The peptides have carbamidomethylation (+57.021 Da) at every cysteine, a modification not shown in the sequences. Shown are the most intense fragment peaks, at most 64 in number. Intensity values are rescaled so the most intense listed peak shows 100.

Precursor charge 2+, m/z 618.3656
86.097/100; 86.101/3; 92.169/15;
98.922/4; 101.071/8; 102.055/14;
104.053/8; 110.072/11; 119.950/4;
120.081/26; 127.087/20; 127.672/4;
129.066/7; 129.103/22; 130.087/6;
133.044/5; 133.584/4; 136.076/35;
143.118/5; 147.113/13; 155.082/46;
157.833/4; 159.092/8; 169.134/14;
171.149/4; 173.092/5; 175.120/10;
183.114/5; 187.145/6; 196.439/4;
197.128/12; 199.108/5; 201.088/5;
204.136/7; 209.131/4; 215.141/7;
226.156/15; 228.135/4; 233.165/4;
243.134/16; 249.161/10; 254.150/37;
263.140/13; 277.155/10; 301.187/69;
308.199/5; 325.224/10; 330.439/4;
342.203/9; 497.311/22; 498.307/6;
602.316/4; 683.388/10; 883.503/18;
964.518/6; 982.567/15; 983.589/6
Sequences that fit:
#1 GPVVSLWPVPGK	very high
PTMs: none
Calculated mass: 1234.7074 Da
Explained intensity: 59%
Cleavages seen: 8 of 11
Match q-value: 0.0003
Neutral mass: 1234.717 Da
Residues whose order the peaks leave open: G1-P2, S5-L6, P8-V9
Identified fragments: 147.11: y1; 204.14: y2; 301.19: y3; 497.31: y5; 683.39: y6; 342.20: y6^2+; 883.50: y8; 982.57: y9; 155.08: b2; 254.15: b3; 129.10: y1-H2O; 130.09: y1-NH3; 127.09: a2; 226.16: a3; 169.13: int PV-CO; 197.13: int PV; 86.10: L/I immonium; 159.09: W immonium

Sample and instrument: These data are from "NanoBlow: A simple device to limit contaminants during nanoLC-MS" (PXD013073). Biological source: Mus musculus. Sample details: material: brain tryptic digest; dose: 100 ng peptide injected. Proteins were digested with trypsin. Acquisition: HCD on Q Exactive.